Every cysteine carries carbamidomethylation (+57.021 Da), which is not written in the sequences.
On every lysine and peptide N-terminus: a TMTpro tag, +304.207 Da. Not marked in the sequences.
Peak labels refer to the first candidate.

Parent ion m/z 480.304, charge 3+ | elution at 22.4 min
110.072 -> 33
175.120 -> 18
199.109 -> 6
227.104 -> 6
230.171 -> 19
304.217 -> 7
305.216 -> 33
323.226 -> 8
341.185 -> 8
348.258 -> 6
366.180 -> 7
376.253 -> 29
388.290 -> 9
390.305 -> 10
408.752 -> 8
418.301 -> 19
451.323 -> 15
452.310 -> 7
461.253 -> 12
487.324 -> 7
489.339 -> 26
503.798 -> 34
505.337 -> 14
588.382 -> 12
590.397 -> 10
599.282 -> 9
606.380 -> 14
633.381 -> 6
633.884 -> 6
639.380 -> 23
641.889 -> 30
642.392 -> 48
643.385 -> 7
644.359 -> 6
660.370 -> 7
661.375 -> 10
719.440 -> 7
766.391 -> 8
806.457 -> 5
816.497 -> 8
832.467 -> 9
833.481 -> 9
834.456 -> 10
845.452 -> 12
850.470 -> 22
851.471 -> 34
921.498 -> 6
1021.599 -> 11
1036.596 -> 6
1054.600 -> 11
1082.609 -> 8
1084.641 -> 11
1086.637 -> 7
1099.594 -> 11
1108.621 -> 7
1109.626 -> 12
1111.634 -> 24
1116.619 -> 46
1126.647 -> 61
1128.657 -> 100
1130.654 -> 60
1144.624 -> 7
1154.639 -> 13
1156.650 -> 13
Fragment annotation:
ion	m/z
y1	451.323
y2^2+	304.217
y6	1021.599
b1	418.301
b2	505.337
b3	606.380
b5	832.467
y2-17	590.397
y3-17	719.440
y4-17	816.497
y4-17^2+	408.752
b2-18	487.324
b3-18	588.382
a1	390.305
cleaved tag	305.216
Ranked matches:
- ISTPERK 90%
Monoisotopic mass: 1437.8801 Da
From protein: Microtubule-associated protein 2 (Map2, P20357)
Taxon: Mus musculus
Measured neutral mass: 1437.890 Da

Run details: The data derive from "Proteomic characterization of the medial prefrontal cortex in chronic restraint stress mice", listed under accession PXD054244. Organism of origin: Mus musculus. Sample details: material: medial prefrontal cortex. Proteolysis was carried out with trypsin. The mass spectrometer used for acquisition was Orbitrap Fusion Lumos.